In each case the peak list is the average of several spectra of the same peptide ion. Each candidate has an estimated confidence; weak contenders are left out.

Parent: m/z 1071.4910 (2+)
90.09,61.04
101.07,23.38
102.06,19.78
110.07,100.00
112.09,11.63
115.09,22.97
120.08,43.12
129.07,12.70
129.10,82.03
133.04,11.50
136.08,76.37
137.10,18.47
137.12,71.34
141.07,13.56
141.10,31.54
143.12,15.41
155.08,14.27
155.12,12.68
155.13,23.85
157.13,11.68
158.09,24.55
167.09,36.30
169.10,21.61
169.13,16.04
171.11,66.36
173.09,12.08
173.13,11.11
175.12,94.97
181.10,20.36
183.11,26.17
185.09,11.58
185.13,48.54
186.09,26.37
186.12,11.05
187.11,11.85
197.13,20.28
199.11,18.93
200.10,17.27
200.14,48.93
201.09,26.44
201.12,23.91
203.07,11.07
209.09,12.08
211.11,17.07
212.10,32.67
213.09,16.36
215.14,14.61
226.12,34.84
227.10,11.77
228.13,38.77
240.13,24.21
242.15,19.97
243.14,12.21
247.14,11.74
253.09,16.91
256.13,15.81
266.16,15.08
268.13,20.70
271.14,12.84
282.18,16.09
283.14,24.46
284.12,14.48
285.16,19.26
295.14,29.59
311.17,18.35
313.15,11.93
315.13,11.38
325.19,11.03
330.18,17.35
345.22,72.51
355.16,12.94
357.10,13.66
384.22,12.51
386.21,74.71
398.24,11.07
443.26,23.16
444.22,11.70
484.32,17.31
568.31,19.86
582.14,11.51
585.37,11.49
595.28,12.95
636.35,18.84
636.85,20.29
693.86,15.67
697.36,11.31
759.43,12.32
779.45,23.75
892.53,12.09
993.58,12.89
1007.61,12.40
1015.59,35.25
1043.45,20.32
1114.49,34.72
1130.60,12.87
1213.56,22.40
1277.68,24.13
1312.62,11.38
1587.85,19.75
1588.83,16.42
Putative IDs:
#1 NLDDGSVEVVAC[Carbamidomethyl]GEEGQVEK[Label:13C(6)15N(2)]: 0.90
Modified residues: carbamidomethylation on C12 and a heavy SILAC label on K20 | Molecular formula: C80[13C]6H140N22[15N]2O37S | Monoisotopic mass: 2140.9674 Da | Explained intensity: 16% | From protein: Acylphosphatase (yccX, P0AB65) | Residues: 38-57 | Taxon: Escherichia coli | Stretches of unproven order: N1-L2, D3-E8, C12-E14, G16-E19
Fragment ions:
imm. Q 101.07
imm. E 102.06
imm. C(cam) 133.04
y1-H2O 137.12
y1 155.13
a2 200.14
b2-NH3 211.11
b2 228.13
y2-H2O 266.16
y5 568.31
y6 697.36
y9 1043.45
y10 1114.49
y11 1213.56
y12 1312.62

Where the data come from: Sampled organism(s): Escherichia coli. Fragmentation = HCD.